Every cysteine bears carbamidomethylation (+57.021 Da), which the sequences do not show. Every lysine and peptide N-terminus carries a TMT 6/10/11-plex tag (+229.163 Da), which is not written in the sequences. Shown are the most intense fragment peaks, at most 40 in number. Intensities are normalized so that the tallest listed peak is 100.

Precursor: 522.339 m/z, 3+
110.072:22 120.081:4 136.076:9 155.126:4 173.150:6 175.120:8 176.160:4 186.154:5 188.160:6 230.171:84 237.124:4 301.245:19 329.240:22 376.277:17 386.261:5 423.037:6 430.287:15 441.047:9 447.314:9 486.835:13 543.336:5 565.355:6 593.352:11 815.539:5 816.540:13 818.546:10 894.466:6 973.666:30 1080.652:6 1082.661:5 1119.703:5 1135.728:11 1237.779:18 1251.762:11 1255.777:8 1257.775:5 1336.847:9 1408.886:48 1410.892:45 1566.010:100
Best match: VTYPAKAK
Certainty: 99%
Molecular formula: C65[13C]12H128N13[15N]3O17
Calculated mass: 1563.9957 Da
Matched intensity: 34%
Backbone bonds with an ion: 5 of 7
Species: Homo sapiens
Measured neutral mass: 1563.995 Da
Stretches of unproven order: P4-K6
Annotated peaks: 136.076 = Imm-Y, 230.171 = cleaved tag, 301.245 = a_1, 329.240 = b_1, 376.277 = y_1, 430.287 = b_2, 447.314 = y_2, 486.835 = y_5++, 565.355 = a_3, 593.352 = b_3, 1135.728 = y_6

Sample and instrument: Species sampled: Homo sapiens. The sample: strain: iPSC line with NKX2-1 GFP and SFTPC tdTomato reporters; material: iPSC-derived alveolar epithelial type 2 cells; genotype: doxycycline-inducible KRAS G12D in AAVS1; extract: whole proteome; tmt mix: doxycycline vs vehicle. Proteins were proteolysed with trypsin. These spectra were measured on Q Exactive HF-X. Processing: isotope clusters collapsed and converted to charge 1; other peaks left as measured.